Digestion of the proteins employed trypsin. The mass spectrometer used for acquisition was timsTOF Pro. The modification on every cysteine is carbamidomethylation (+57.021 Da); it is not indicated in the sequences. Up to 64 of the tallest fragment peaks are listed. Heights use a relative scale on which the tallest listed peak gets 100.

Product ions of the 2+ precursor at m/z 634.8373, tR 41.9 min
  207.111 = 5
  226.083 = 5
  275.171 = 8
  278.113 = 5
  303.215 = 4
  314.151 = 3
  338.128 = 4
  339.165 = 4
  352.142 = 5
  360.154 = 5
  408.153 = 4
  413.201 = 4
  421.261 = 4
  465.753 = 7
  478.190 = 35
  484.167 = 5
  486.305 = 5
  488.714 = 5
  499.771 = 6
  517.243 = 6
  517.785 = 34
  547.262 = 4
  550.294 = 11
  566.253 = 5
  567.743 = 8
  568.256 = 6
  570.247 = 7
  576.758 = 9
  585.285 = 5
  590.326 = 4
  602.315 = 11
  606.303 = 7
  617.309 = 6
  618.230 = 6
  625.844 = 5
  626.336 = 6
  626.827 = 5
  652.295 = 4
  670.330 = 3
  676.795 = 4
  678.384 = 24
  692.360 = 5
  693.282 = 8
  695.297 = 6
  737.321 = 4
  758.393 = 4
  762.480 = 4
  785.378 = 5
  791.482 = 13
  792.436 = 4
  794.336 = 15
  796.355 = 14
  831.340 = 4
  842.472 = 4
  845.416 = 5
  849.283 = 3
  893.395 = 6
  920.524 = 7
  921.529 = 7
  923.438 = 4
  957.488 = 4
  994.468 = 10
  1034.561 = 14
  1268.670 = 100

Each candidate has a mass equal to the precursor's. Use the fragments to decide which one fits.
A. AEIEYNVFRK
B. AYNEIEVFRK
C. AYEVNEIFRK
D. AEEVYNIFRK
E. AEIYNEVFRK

AYNEIEVFRK, listed as B.

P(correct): 0.99
Labelled peaks: 303.215 [y2]; 678.384 [y5]; 791.482 [y6]; 920.524 [y7]; 1034.561 [y8]; 517.785 [y8^2]; 478.190 [b4]; 207.111 [a2]; 1268.670 [precursor]; 921.529 [y7+i]